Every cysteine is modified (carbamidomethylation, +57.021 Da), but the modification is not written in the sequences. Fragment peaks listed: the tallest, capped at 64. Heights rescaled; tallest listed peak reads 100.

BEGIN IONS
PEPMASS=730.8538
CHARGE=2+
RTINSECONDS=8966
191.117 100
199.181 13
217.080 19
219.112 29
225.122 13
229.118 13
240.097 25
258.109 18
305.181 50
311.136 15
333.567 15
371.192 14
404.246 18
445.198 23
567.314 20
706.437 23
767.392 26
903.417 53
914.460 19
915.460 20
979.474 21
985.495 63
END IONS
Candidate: AFEQAFAEYVGTK (prob. 99%)
Modifications: none | Elemental formula: C68H97N15O21 | Cleavages seen: 7 of 12 | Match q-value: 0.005 | Precursor neutral mass: 1459.693 Da | Residues the ladder does not order: A1-F2, E3-Q4, A7-E8, G11-K13
Assigned peaks: 191.117 is a2; 219.112 is b2; 240.097 is int(EQ-H2O); 258.109 is int(EQ); 305.181 is y3; 404.246 is y4; 567.314 is y5; 767.392 is y7; 914.460 is y8; 915.460 is y8 isotope; 985.495 is y9

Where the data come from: Sample conditions: organism: Trichodesmium; material: colonies of mixed morphology; setting: open ocean surface, subtropical Atlantic; extract: SDS protein extract, tryptic digest. Enzymatic digestion was performed using trypsin. Acquisition was done on Q Exactive HF.